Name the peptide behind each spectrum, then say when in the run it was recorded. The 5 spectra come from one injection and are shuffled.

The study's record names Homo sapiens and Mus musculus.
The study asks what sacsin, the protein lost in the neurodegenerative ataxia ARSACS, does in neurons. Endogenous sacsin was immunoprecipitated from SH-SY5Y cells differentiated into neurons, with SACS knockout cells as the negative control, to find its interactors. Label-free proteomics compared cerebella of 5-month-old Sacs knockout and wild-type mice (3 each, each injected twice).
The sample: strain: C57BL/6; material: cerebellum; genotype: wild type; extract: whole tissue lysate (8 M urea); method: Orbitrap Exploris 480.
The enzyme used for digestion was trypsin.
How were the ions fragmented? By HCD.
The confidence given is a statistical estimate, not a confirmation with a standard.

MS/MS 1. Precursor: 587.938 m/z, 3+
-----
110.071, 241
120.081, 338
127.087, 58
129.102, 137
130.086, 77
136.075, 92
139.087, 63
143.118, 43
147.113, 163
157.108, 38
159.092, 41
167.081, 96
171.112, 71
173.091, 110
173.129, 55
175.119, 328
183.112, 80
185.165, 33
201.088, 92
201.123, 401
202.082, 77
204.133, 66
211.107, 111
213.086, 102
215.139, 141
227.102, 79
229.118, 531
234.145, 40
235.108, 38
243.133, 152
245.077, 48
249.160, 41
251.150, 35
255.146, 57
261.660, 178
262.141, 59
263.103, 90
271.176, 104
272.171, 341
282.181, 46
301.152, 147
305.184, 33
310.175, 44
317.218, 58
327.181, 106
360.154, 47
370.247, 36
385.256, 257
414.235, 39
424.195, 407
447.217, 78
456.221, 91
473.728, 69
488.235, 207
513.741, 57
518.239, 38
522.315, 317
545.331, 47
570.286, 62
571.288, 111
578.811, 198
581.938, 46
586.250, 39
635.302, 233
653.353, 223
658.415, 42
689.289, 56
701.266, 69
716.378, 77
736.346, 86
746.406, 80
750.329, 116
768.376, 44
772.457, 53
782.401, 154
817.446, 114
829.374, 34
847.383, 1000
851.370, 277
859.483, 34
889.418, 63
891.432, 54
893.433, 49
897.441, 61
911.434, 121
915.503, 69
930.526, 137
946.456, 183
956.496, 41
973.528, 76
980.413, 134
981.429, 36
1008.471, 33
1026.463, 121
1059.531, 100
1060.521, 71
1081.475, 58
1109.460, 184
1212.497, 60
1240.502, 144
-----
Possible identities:
* MRETAFDEEMHLPR, 99%
Peak labels: {"y2": 272.171, "imm(F)": 120.081, "y1": 175.119, "y4": 522.315, "b7": 851.370, "y3": 385.256, "imm(H)": 110.071, "y5": 653.353, "b9": 1109.460, "y4^2+": 261.660, "y6": 782.401, "b10": 1240.502, "b8": 980.413, "y7": 911.434, "y8": 1026.463, "y5^2+": 327.181, "y7^2+": 456.221, "b6": 736.346, "y7-H2O^2+": 447.217, "a10": 1212.497, "y8^2+": 513.741, "y2-NH3": 255.146, "b11^2+": 689.289, "y7-H2O": 893.433, "p-H2O^3+": 581.938, "y1-H2O": 157.108, "b4": 518.239}
Probable co-eluting peptide: EVVPDFPEDK (2+), giving y1 147.113, b2 229.118, y2 262.141, y4 488.235, y5 635.302, y6 750.329, y7 847.383, y8 946.456
Retention time: 39.8 min

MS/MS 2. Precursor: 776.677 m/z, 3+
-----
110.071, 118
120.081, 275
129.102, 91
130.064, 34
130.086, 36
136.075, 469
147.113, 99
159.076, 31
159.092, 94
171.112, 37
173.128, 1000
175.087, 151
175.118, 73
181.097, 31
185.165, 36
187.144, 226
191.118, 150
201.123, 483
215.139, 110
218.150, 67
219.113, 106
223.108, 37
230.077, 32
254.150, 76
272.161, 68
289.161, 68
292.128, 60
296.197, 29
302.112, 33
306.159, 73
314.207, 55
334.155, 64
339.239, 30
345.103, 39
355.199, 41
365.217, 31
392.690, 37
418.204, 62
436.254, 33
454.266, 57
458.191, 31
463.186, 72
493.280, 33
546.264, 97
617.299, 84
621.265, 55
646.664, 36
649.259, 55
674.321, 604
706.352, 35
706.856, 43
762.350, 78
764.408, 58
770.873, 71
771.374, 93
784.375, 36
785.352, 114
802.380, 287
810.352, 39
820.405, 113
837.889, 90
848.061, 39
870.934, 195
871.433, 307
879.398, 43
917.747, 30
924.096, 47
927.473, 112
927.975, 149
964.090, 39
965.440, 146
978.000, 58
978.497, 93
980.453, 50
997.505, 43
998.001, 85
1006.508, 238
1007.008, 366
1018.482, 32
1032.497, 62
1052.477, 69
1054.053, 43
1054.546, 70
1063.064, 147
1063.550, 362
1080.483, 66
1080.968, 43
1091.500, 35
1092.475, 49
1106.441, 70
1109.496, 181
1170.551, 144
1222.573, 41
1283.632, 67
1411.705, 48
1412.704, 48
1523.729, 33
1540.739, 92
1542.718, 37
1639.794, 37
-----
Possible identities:
* AFEDWLNDDLGSYQGAQENR, 99%
Peak labels: {"y6": 674.321, "imm(Y)": 136.075, "y7": 802.380, "imm(F)": 120.081, "y10": 1109.496, "a2": 191.118, "y8": 965.440, "y7-NH3": 785.352, "b2": 219.113, "y4": 546.264, "imm(W)": 159.092, "y5": 617.299, "b6": 762.350, "y1": 175.118, "b4": 463.186, "b9": 1106.441, "y9": 1052.477, "y2": 289.161, "y3": 418.204, "a5": 621.265, "b5": 649.259, "y10-NH3": 1092.475, "y11": 1222.573, "internal-NDD": 345.103, "y7-H2O^2+": 392.690, "y7-H2O": 784.375, "y10-H2O": 1091.500, "internal-LNDD": 458.191}
Probable co-eluting peptide: SILGTLTVEQIYQDRDQFAK (3+), giving y1 147.113, b2 201.123, y2 218.150, b3 314.207, y3 365.217, y4 493.280, y6 764.408, y9 1170.551, y10 1283.632, y12 1540.739
Retention time: 67.4 min

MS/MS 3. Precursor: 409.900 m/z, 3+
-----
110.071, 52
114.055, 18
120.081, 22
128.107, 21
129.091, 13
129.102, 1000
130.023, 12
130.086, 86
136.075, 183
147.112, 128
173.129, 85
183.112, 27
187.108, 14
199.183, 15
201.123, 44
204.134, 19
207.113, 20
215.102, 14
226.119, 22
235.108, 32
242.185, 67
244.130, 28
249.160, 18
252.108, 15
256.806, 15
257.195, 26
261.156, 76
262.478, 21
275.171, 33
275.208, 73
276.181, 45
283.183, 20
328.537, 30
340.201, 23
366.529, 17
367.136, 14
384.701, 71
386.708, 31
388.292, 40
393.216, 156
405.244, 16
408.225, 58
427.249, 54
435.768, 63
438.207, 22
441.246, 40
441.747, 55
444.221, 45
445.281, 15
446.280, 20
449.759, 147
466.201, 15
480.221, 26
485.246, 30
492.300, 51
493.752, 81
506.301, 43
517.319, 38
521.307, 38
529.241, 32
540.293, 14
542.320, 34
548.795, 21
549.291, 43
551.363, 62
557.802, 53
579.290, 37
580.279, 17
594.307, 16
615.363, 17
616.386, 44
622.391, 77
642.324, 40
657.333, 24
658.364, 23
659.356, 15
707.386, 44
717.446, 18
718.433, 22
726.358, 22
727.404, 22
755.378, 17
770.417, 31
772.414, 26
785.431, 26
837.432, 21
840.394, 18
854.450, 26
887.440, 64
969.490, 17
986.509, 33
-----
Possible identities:
* IKVDNHLFNK, 99%
Peak labels: {"y1-H2O": 129.102, "y1": 147.112, "y1-NH3": 130.086, "y8^2+": 493.752, "y2": 261.156, "b2": 242.185, "y7": 887.440, "y3": 408.225, "y9^2+": 557.802, "imm(H)": 110.071, "y7^2+": 444.221, "b6": 707.386, "y9-NH3^2+": 549.291, "y4": 521.307, "y8": 986.509, "y6^2+": 386.708, "y8-NH3^2+": 485.246, "y2-NH3": 244.130, "y6": 772.414, "internal-DNHL": 480.221, "y5": 658.364, "imm(F)": 120.081, "y9-H2O^2+": 548.795, "y6-NH3": 755.378, "y8-NH3": 969.490, "internal-VDNH": 466.201, "internal-DNH": 367.136}
Retention time: 27.0 min

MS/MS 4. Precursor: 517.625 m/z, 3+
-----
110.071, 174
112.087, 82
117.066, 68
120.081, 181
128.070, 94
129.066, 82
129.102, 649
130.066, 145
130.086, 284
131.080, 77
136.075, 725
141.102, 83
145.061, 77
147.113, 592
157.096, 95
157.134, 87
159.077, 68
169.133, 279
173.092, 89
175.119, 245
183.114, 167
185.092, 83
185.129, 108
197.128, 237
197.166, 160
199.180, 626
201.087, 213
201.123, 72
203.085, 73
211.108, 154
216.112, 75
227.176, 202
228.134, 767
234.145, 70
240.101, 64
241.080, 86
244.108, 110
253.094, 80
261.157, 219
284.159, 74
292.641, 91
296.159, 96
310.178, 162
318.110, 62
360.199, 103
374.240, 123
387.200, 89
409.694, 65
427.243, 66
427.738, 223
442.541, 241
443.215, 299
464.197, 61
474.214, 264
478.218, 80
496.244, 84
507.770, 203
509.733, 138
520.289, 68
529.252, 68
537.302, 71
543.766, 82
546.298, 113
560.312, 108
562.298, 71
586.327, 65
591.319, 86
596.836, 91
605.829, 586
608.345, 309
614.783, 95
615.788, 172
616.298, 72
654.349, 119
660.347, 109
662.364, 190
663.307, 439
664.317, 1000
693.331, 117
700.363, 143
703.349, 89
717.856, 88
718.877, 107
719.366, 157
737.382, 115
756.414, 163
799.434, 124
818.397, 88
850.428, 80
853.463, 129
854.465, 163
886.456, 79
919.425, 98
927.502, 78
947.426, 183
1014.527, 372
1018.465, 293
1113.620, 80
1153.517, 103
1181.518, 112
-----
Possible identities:
* LNIPVSQVNPRDAK, 99%
Peak labels: {"b2": 228.134, "y1-H2O": 129.102, "y1": 147.113, "y11^2+": 605.829, "y9": 1014.527, "y1-NH3": 130.086, "y9^2+": 507.770, "y12^2+": 662.364, "b2-NH3": 211.108, "y6": 700.363, "y7": 799.434, "y11-H2O^2+": 596.836, "imm(R-NH3)": 112.087, "y10": 1113.620, "y8": 927.502, "internal-PVS": 284.159, "y2-NH3": 201.123, "y5": 586.327}
Retention time: 34.2 min

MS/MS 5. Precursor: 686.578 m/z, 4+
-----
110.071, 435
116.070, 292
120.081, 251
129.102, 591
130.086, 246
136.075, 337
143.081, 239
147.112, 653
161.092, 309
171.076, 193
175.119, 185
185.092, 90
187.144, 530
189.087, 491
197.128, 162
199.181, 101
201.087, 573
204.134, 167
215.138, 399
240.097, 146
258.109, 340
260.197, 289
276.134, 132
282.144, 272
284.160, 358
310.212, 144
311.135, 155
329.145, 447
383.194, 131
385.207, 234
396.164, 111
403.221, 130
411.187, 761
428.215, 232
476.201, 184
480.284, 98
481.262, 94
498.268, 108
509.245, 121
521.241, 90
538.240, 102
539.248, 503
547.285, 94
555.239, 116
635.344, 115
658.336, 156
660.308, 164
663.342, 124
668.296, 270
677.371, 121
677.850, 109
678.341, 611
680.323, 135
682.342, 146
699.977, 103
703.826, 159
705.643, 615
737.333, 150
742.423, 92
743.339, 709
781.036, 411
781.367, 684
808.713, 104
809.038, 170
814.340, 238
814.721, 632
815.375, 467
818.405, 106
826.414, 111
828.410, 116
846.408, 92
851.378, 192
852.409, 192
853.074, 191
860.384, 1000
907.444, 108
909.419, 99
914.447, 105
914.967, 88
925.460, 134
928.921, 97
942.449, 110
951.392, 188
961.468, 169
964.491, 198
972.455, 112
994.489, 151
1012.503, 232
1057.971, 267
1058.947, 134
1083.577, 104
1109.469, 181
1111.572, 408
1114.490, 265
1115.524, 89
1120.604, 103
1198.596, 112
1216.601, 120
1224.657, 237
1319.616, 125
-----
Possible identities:
* STLTLLGNSHPSESPLGTHEFC[+57.0215]SSGK, 99%
Peak labels: {"y16^2+": 860.384, "y21^3+": 743.339, "y22^3+ iso1": 781.367, "y1": 147.112, "y23^3+": 814.721, "y20^3+": 705.643, "y1-H2O": 129.102, "b2": 189.087, "imm(H)": 110.071, "y22^3+": 781.036, "b3-H2O": 284.160, "a2": 161.092, "y20^2+": 1057.971, "y21^2+": 1114.490, "imm(F)": 120.081, "y1-NH3": 130.086, "y7": 814.340, "b4-H2O": 385.207, "b2-H2O": 171.076, "y16-H2O^2+": 851.378, "y24^3+": 852.409, "y8": 951.392, "y8^2+": 476.201, "y10": 1109.469, "y2": 204.134, "y12^2+": 660.308, "y13^2+": 703.826, "b4": 403.221, "y12": 1319.616, "y10^2+": 555.239, "internal-GNSH": 396.164, "y17^2+": 928.921}
Retention time: 47.0 min